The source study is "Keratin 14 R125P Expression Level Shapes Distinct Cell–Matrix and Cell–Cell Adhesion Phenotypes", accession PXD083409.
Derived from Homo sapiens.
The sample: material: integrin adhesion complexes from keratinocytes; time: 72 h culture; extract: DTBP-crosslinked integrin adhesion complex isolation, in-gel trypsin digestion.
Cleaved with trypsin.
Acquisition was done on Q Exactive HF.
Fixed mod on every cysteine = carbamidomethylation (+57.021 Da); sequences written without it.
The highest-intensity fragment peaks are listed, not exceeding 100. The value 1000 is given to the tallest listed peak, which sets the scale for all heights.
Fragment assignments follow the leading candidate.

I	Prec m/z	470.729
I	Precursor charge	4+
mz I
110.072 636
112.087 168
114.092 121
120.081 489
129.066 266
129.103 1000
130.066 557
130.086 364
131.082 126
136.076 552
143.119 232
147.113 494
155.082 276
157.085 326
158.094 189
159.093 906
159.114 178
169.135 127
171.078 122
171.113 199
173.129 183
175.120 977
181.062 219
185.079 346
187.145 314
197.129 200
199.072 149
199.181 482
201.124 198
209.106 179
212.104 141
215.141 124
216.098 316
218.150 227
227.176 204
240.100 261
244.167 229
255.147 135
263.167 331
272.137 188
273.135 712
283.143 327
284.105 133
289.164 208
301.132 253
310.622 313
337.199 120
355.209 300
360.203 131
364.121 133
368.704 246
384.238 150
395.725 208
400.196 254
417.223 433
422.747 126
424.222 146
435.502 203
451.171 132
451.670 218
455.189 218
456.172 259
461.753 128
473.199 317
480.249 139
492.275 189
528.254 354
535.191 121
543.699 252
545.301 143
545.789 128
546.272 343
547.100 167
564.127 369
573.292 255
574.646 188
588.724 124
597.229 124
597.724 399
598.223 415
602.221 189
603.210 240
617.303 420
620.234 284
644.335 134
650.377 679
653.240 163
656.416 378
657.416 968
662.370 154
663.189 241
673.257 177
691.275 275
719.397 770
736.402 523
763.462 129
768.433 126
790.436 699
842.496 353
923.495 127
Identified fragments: imm H (110.072); y1-H2O (129.103); y1-NH3 (130.086); y1 (147.113); imm W (159.093); y2-NH3 (201.124); y2 (218.150); b2-NH3 (240.100); y3-H2O (337.199); y3 (355.209); y7++ (360.203); TDM(+15.99) internal (364.121); y8++ (395.725); VNW internal (400.196); b4-H2O (455.189); b4-NH3 (456.172); b4 (473.199); y9-NH3++ (480.249); y4 (492.275); y10++ (545.789); b5-H2O (602.221); b5-NH3 (603.210); b5 (620.234); y6 (662.370); b6-H2O (673.257); b6 (691.275); y7 (719.397); y8 (790.436)
Sequence: QQTDM(+15.99)AVNWAGGLHHAK (99%)
PTMs: oxidation on M5
Calculated mass: 1878.8795 Da
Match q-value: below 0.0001
Organism: Homo sapiens
Order taken from the database: Q1-D4, N8-W9, G12-L13